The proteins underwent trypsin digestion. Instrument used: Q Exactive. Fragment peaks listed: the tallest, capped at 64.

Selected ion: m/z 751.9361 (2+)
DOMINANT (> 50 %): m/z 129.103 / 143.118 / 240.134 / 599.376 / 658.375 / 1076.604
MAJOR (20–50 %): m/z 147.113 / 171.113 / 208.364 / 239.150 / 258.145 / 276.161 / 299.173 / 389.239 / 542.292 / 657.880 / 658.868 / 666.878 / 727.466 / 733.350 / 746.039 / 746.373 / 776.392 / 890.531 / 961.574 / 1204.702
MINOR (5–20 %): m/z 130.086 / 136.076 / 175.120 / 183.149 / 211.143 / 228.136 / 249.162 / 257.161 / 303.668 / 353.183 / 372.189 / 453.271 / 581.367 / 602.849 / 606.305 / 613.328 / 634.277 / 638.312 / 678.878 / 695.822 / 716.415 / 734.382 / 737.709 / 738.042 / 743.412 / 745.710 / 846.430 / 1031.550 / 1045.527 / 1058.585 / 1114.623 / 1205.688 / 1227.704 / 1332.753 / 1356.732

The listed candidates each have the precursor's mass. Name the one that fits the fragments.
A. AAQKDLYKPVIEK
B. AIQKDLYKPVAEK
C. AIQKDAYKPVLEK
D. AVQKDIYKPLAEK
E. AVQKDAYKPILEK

The answer is E.

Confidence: 0.99
Ion assignments:
y5: 599.38
y9: 1076.60
y1-H2O: 129.10
y11-NH3++: 658.38
a2: 143.12
y10: 1204.70
b3: 299.17
b2: 171.11
y1: 147.11
y3: 389.24
y8: 961.57
y11-H2O++: 657.88
y11++: 666.88
b7: 776.39
y7: 890.53
b5: 542.29
y2-H2O: 258.15
y6: 727.47
y10++: 602.85
imm Y: 136.08
b6: 613.33
b11: 1227.70
QK internal: 257.16
y12++: 716.42
y5-H2O: 581.37
b10: 1114.62
b12: 1356.73
prec-NH3++: 743.41
y1-NH3: 130.09
VQ internal: 228.14
PILE internal: 453.27
PI-CO internal: 183.15
y9-H2O: 1058.59
y11: 1332.75
PI internal: 211.14
b12++: 678.88
QKD internal: 372.19